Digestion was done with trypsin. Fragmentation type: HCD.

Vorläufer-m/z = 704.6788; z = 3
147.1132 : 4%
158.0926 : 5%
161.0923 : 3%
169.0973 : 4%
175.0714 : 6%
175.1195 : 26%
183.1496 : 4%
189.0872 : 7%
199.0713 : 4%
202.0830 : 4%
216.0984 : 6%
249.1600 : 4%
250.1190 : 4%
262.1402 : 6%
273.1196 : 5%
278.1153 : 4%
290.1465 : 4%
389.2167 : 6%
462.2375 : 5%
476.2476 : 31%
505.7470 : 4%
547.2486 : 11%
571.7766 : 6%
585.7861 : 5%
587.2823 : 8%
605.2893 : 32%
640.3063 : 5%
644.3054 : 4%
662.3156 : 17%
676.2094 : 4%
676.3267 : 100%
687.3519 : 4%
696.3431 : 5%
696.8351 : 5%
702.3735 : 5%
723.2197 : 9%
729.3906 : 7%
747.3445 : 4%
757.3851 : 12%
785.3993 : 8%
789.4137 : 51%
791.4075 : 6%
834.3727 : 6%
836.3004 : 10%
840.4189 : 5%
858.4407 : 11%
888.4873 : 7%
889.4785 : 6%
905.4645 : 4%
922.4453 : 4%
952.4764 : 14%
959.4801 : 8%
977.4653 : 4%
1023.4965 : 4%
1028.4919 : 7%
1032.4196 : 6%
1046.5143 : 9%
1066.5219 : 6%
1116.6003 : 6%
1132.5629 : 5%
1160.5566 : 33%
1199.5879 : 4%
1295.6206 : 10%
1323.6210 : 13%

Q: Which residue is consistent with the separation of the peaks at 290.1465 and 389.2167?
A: The residue matching the gap of 99.0702 is valine (V), residue mass 99.0684.

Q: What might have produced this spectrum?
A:
1. SSESRPITTSNYLAESVDR - 99%

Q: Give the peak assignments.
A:
175.1195  y1 +R
290.1465  y2 +D
389.2167  y3 +V
476.2476  y4 +S
605.2893  y5 +E
676.3267  y6 +A
789.4137  y7 +L
952.4764  y8 +Y
1066.5219  y9 +N
175.0714  b2 +SS
547.2486  b5 +ESR
644.3054  b6 +P
757.3851  b7 +I
858.4407  b8 +T
959.4801  b9 +T
1046.5143  b10 +S
1160.5566  b11 +N
1323.6210  b12 +Y
662.3156  b12^2
158.0926  y1-NH3
273.1196  y2-NH3
587.2823  y5-H2O
840.4189  b8-H2O
1028.4919  b10-H2O
571.7766  b11-H2O^2
729.3906  a7
1132.5629  a11
1295.6206  a12
161.0923  int. TS-CO
189.0872  int. TS
202.0830  int. SN
250.1190  int. NY-CO
278.1153  int. NY
462.2375  int. NYLA

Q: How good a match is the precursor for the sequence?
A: Referenced to the computed m/z of 704.6783, the error is +0.7 ppm.